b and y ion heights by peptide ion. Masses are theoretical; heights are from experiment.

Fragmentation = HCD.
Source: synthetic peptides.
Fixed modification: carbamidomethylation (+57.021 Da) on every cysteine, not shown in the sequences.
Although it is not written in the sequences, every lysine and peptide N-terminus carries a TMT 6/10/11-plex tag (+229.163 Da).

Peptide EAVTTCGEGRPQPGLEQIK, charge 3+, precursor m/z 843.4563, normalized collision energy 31
359.213 <461> = b1
376.276 <768> = y1
430.250 <384> = b2
507.313 <307> = y7++
529.318 <307> = b3
617.418 <154> = y3
630.366 <230> = b4
645.819 <768> = b10++
726.430 <999> = y11++
790.952 <154> = y12++
835.412 <230> = b14++
891.444 <154> = b6
950.001 <307> = y15++
956.475 <230> = b16++
1000.525 <845> = y16++
1013.619 <461> = y7
1020.505 <307> = b17++
1050.059 <307> = y17++
1077.047 <615> = b18++
1077.508 <768> = b8
1085.578 <768> = y18++
1238.731 <538> = y9

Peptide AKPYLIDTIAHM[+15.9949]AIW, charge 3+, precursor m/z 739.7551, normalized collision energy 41
205.097 <40> = y1
301.207 <30> = b1
318.181 <20> = y2
329.736 <90> = b2++
459.794 <140> = b4++
516.336 <320> = b5++
572.878 <220> = b6++
630.392 <849> = b7++
658.465 <60> = b2
680.916 <999> = b8++
737.458 <300> = b9++
772.976 <500> = b10++
841.506 <10> = b11++
918.581 <10> = b4
1031.665 <10> = b5
1259.776 <20> = b7
1360.824 <10> = b8

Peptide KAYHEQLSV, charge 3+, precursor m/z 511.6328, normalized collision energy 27
118.086 <59> = y1
205.118 <372> = y2
318.202 <59> = y3
411.268 <39> = b3++
446.261 <39> = y4
479.797 <235> = b4++
544.319 <549> = b5++
608.348 <999> = b6++
664.890 <510> = b7++
708.406 <176> = b8++

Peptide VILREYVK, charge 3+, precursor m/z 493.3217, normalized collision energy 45
329.239 <999> = b1
356.258 <150> = b4++
376.276 <859> = y1
420.779 <90> = b5++
442.323 <949> = b2
462.279 <20> = y5++
475.344 <490> = y2
502.311 <50> = b6++
518.821 <40> = y6++
551.845 <10> = b7++
555.407 <320> = b3
575.363 <70> = y7++
638.407 <250> = y3
711.508 <10> = b4
767.450 <170> = y4
1003.614 <20> = b6

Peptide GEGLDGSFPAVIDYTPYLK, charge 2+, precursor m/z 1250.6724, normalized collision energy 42
287.192 <220> = b1
376.276 <919> = y1
416.234 <460> = b2
473.256 <400> = b3
489.360 <480> = y2
586.340 <220> = b4
652.423 <110> = y3
701.367 <999> = b5
749.476 <809> = y4
758.388 <260> = b6
845.420 <500> = b7
850.524 <110> = y5
992.489 <350> = b8
1013.587 <70> = y6
1089.541 <50> = b9
1128.614 <40> = y7
1160.578 <160> = b10
1259.647 <60> = b11
1372.731 <10> = b12
1487.758 <40> = b13
1508.856 <10> = y11

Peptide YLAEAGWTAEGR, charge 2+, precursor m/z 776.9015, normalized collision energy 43
175.119 <410> = y1
232.140 <839> = y2
361.183 <100> = y3
393.234 <999> = b1
424.206 <10> = y8++
432.220 <170> = y4
506.318 <460> = b2
533.268 <80> = y5
577.355 <330> = b3
706.397 <420> = b4
719.347 <40> = y6
776.369 <100> = y7
777.434 <250> = b5
834.456 <330> = b6
847.406 <220> = y8
976.448 <50> = y9
1020.535 <40> = b7
1047.485 <110> = y10
1121.583 <10> = b8
1160.569 <90> = y11
1378.684 <30> = b11

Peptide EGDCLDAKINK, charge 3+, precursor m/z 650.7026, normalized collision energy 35
359.213 <130> = b1
376.276 <120> = y1
416.234 <30> = b2
480.834 <50> = y4++
490.319 <160> = y2
516.352 <999> = y5++
531.261 <270> = b3
573.866 <50> = y6++
603.403 <100> = y3
630.408 <30> = y7++
674.353 <110> = b8++
691.292 <30> = b4
710.423 <140> = y8++
730.895 <40> = b9++
787.916 <40> = b10++
796.448 <70> = y10++
804.376 <20> = b5
919.403 <210> = b6
990.440 <20> = b7

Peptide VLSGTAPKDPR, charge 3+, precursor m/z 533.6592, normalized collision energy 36
175.119 <140> = y1
272.172 <999> = y2
329.239 <80> = b1
442.323 <40> = b2
529.355 <20> = b3
586.376 <10> = b4
606.889 <20> = b8++
664.403 <829> = b9++
687.424 <20> = b5
758.461 <30> = b6

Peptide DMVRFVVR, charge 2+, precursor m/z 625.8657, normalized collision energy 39
175.119 <999> = y1
274.187 <70> = y2
345.197 <430> = b1
366.207 <170> = b4++
373.256 <50> = y3
439.741 <60> = b5++
453.771 <190> = y7++
476.238 <370> = b2
489.276 <70> = b6++
520.324 <150> = y4
538.810 <50> = b7++
575.306 <220> = b3
731.407 <80> = b4
878.476 <50> = b5
906.534 <40> = y7
977.544 <50> = b6

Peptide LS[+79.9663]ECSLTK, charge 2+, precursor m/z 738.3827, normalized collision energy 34
343.254 <759> = b1
376.276 <999> = y1
477.323 <470> = y2
590.407 <200> = y3
677.440 <230> = y4
837.470 <320> = y5
966.513 <230> = y6